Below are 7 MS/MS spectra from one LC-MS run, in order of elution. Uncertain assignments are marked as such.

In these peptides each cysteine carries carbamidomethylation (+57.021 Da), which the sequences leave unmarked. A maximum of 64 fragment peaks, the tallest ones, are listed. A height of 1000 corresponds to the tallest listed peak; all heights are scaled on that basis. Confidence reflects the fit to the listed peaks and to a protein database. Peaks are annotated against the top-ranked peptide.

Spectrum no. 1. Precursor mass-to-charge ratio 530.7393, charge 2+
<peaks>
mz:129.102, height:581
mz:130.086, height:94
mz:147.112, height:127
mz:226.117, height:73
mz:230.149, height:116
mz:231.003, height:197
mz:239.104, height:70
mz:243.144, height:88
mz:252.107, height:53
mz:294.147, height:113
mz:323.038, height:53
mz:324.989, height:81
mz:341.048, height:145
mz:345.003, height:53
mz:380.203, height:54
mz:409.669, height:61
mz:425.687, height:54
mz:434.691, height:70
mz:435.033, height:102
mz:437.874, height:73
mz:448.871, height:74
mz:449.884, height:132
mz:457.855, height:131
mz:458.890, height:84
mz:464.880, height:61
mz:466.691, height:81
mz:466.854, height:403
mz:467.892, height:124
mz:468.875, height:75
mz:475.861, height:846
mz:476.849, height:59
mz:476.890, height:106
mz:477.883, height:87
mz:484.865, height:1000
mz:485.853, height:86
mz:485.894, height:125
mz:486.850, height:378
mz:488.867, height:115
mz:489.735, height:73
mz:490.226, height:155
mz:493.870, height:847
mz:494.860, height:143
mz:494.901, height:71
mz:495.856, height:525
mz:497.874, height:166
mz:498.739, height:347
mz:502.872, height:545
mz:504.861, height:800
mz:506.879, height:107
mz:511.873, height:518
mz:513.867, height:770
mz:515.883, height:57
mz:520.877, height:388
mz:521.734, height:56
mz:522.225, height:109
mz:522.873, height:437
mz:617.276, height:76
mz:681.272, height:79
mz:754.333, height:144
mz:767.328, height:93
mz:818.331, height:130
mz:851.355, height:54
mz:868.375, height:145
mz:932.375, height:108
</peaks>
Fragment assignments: 129.10 (y1-H2O), 130.09 (y1-NH3), 147.11 (y1), 226.12 (b2-NH3), 230.15 (y2-CH4SO), 243.14 (b2), 294.15 (y2), 380.20 (b3), 409.67 (y6++), 434.69 (y7-CH4SO++), 466.69 (y7++), 498.74 (parent-CH4SO++), 521.73 (parent-H2O++), 522.23 (parent-NH3++), 617.28 (y5-CH4SO), 681.27 (y5), 754.33 (y6-CH4SO), 767.33 (b6), 818.33 (y6), 868.38 (y7-CH4SO), 932.38 (y7)
Best candidate: KNHEEEM[Oxidation]K (0.90)
Neutral mass: 1059.464 Da; Residues the ladder does not order: none

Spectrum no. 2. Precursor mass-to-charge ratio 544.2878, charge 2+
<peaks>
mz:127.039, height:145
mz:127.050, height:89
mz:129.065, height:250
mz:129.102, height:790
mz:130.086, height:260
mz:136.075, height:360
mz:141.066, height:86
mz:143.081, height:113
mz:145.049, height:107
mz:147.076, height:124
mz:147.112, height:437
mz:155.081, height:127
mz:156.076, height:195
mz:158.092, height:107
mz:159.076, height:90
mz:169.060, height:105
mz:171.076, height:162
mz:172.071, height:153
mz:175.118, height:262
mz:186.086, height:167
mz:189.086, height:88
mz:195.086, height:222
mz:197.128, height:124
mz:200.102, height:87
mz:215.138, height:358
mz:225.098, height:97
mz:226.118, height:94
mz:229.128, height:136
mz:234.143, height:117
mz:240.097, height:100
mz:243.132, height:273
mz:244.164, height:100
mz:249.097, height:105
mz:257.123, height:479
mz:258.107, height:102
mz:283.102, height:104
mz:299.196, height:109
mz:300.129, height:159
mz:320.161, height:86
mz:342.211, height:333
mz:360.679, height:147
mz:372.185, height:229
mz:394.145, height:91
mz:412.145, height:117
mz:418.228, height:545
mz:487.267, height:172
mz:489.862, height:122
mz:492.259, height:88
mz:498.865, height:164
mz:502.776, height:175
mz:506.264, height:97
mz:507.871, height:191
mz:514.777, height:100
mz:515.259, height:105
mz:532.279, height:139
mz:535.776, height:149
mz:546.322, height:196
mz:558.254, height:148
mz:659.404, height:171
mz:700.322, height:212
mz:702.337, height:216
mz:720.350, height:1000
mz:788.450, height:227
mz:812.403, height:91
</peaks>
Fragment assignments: 129.10 (y1-H2O), 130.09 (y1-NH3), 147.11 (y1), 172.07 (b2), 234.14 (y2), 283.10 (b3-NH3), 300.13 (b3), 412.15 (b4-NH3), 418.23 (y4), 487.27 (y9++), 535.78 (parent-NH3++), 546.32 (y5), 659.40 (y6), 788.45 (y7)
Best candidate: NGQEIKPSSK (0.99)
Taxon: Mus musculus; Neutral mass: 1086.561 Da; Residues the ladder does not order: P7-S8

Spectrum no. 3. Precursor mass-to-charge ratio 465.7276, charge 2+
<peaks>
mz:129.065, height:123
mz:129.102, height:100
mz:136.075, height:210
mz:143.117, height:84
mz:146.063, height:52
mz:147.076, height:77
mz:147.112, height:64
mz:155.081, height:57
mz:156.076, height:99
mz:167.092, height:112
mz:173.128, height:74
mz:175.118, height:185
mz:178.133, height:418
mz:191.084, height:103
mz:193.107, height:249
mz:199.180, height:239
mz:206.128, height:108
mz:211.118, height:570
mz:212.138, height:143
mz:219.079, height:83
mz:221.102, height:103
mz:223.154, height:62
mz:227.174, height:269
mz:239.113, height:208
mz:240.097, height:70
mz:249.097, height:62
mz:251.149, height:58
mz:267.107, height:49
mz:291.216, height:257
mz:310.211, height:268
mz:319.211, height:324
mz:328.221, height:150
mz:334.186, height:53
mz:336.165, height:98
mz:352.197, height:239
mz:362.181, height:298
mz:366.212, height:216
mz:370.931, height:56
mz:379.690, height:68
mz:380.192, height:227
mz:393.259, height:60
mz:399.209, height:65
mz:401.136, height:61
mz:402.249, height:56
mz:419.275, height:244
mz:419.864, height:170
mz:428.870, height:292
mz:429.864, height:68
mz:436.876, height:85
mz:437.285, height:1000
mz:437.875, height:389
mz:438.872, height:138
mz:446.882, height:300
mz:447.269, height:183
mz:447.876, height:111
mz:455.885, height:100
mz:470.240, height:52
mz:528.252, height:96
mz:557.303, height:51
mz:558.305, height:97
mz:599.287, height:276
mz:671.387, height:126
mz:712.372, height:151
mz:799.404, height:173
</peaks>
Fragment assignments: 175.12 (y1), 191.08 (a2), 219.08 (b2), 399.21 (y3), 528.25 (y4), 599.29 (y5), 712.37 (y6), 799.40 (y7)
Best candidate: MSLAESHR (0.90)
Taxon: Mus musculus; Neutral mass: 929.441 Da; Residues the ladder does not order: S6-H7

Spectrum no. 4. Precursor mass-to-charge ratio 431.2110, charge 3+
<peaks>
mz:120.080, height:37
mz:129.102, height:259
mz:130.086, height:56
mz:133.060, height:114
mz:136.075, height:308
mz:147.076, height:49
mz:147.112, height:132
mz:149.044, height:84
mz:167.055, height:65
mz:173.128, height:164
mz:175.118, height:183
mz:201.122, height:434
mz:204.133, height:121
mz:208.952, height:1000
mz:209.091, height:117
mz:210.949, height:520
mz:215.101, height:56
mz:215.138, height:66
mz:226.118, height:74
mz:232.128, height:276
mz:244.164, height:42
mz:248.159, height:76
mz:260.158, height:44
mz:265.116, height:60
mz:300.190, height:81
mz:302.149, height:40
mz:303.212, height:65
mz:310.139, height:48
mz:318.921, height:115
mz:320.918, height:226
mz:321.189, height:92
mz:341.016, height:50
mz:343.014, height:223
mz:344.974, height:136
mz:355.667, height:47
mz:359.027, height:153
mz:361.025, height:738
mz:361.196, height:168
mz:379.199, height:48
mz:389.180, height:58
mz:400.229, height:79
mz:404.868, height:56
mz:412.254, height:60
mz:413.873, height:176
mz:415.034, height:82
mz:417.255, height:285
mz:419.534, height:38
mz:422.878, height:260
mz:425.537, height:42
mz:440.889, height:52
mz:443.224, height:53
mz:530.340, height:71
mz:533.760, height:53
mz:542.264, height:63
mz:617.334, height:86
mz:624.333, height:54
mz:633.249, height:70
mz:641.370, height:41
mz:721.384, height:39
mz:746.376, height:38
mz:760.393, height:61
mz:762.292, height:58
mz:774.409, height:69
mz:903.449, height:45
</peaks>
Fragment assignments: 129.10 (y1-H2O), 130.09 (y1-NH3), 147.11 (y1), 361.20 (a3), 379.20 (y7-NH3++), 389.18 (b3), 425.54 (parent-NH3+++), 443.22 (y8-H2O++), 774.41 (y7), 903.45 (y8)
Best candidate: MKEEEQAGKNK (0.45)
Neutral mass: 1290.611 Da

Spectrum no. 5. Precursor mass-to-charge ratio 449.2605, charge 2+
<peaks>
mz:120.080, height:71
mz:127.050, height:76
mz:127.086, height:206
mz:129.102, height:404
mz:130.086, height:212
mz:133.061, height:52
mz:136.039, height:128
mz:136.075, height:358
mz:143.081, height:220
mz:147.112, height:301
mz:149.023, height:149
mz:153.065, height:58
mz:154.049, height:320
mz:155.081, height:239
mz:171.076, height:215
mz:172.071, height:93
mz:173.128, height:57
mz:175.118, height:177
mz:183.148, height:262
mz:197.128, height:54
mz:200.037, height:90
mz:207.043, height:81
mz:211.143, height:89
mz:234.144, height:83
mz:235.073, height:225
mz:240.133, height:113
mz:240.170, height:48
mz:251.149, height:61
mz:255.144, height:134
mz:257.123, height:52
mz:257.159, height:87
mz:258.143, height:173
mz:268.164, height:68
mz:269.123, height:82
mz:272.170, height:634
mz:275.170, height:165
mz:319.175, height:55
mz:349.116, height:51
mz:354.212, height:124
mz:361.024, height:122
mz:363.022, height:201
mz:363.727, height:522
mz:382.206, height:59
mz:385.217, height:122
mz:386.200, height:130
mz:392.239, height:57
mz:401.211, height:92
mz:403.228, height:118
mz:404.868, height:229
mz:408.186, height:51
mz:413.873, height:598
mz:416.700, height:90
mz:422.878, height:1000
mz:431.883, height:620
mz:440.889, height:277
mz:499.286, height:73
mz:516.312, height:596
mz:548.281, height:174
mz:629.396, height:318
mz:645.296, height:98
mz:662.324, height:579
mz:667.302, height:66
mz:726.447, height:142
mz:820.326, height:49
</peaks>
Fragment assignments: 129.10 (y1-H2O), 130.09 (y1-NH3), 147.11 (y1), 172.07 (b3), 257.16 (y2-H2O), 258.14 (y2-NH3), 268.16 (internal-GPI), 269.12 (b4), 275.17 (y2), 354.21 (a5), 363.73 (y6++), 382.21 (b5), 385.22 (y3-H2O), 386.20 (y3-NH3), 392.24 (y7++), 403.23 (y3), 499.29 (y4-NH3), 516.31 (y4), 629.40 (y5), 726.45 (y6)
Best candidate: GGGPILQQK (0.99)
Taxon: Mus musculus; Neutral mass: 896.506 Da; Residues the ladder does not order: none

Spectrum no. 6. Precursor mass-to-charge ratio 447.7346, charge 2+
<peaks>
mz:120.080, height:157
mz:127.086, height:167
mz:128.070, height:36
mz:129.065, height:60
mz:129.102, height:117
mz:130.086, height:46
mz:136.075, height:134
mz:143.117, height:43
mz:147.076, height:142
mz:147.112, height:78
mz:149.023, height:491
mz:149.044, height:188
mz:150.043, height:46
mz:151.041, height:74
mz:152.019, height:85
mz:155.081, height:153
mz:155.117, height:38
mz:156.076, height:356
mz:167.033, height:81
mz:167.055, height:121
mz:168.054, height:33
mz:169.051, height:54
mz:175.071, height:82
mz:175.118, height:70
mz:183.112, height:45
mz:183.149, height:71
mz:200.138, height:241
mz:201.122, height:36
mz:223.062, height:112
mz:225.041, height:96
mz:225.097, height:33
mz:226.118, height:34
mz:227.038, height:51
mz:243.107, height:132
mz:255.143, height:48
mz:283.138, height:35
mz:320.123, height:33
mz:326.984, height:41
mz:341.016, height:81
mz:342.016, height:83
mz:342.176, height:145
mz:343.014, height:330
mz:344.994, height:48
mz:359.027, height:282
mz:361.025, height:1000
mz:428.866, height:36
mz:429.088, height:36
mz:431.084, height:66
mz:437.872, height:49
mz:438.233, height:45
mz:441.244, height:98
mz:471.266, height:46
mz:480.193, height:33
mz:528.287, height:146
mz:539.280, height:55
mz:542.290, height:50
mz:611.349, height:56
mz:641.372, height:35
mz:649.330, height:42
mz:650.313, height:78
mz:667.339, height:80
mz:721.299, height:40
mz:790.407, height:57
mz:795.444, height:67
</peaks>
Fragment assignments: 120.08 (Imm-F), 129.10 (y1-H2O), 130.09 (y1-NH3), 147.11 (y1), 200.14 (a2), 438.23 (y4), 539.28 (y5), 649.33 (y6-H2O), 650.31 (y6-NH3), 667.34 (y6)
Best candidate: NIQTSGFK (0.90)
Taxon: Mus musculus; Neutral mass: 893.455 Da; Residues the ladder does not order: N1-I2, S5-F7

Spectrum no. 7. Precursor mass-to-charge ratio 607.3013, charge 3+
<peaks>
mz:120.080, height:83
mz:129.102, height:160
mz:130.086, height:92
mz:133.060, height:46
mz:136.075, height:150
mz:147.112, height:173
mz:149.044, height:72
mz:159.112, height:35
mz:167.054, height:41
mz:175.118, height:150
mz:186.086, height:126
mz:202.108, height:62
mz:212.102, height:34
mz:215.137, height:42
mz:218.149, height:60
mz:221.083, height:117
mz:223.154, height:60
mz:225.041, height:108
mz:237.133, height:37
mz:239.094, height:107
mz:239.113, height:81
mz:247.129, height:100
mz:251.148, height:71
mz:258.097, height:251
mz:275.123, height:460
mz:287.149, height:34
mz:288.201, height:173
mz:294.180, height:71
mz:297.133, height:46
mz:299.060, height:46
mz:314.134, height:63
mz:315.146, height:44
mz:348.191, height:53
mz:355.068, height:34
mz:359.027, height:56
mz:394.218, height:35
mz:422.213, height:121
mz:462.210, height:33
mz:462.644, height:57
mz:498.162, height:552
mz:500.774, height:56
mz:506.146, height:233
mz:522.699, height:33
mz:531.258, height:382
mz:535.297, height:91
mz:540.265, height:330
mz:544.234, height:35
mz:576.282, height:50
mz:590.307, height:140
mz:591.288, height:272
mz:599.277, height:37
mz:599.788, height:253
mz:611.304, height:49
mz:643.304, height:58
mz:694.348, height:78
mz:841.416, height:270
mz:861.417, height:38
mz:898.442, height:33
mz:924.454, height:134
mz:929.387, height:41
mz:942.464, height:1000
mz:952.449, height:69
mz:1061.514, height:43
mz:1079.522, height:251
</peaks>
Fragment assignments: 129.10 (y1-H2O), 130.09 (y1-NH3), 147.11 (y1), 186.09 (b2), 218.15 (y2), 394.22 (a4), 422.21 (b4), 535.30 (b5), 611.30 (y11-CH4SO++), 643.30 (y11++), 861.42 (b8)
Best candidate: ANVHIPNDM[Oxidation]MNHVLAK (0.45); alternatively ANVHIPNDMM[Oxidation]NHVLAK (0.45)
Positional isomers that this scan does not fully resolve.
Taxon: Mus musculus; Neutral mass: 1818.882 Da

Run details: Source species: Mus musculus. Digestion protease: trypsin. Instrument: Q Exactive HF (fragmentation by HCD).